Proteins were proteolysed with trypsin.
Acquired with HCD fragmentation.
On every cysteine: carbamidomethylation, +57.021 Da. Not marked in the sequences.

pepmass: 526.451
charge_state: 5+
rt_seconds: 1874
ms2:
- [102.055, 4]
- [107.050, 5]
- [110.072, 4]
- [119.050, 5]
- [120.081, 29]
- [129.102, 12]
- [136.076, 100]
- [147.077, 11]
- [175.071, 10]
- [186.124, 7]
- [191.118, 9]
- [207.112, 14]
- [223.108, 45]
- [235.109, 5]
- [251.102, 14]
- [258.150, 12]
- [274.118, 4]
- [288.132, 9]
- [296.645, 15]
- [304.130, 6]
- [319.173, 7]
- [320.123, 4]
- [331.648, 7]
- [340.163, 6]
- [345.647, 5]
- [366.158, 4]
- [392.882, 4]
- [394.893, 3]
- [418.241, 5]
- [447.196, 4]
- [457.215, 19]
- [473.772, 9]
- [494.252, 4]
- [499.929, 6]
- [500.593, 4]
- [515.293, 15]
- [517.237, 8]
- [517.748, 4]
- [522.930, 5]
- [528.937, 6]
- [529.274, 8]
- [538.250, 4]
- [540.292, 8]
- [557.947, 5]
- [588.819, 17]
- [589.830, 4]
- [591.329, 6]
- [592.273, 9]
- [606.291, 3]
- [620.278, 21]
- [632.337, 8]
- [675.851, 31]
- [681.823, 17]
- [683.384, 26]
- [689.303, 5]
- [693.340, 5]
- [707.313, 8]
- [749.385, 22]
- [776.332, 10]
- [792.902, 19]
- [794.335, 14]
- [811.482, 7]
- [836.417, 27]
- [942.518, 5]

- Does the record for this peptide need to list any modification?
  No reportable modification.

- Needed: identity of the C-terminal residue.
  It is arginine (R).

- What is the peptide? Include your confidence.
  #1 GRENYSSYSSFSSPHMKPAPVGSR | confident, 99%

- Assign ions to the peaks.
  y3 = 319.17 | y4 = 418.24 | y5 = 515.29 | y5(2+) = 258.15 | y7 = 683.38 | y8 = 811.48 | y9 = 942.52 | y10(2+) = 540.29 | y11(2+) = 588.82 | y11(3+) = 392.88 | y12(2+) = 632.34 | y13(2+) = 675.85 | y14(2+) = 749.39 | y14(3+) = 499.93 | y15(2+) = 792.90 | y15(3+) = 528.94 | y16(2+) = 836.42 | y16(3+) = 557.95 | b4 = 457.22 | b5 = 620.28 | b6 = 707.31 | b7 = 794.34 | b6-H2O = 689.30 | b6-NH3(2+) = 345.65 | b7-H2O = 776.33 | int. SS-CO = 147.08 | int. SS = 175.07 | int. SF-CO = 207.11 | int. YS-CO = 223.11 | int. SF = 235.11 | int. YS = 251.10 | int. PHM = 366.16 | int. PHMK = 494.25 | imm E = 102.06 | imm H = 110.07 | imm F = 120.08 | imm Y = 136.08 | y15(3+) M+1 = 529.27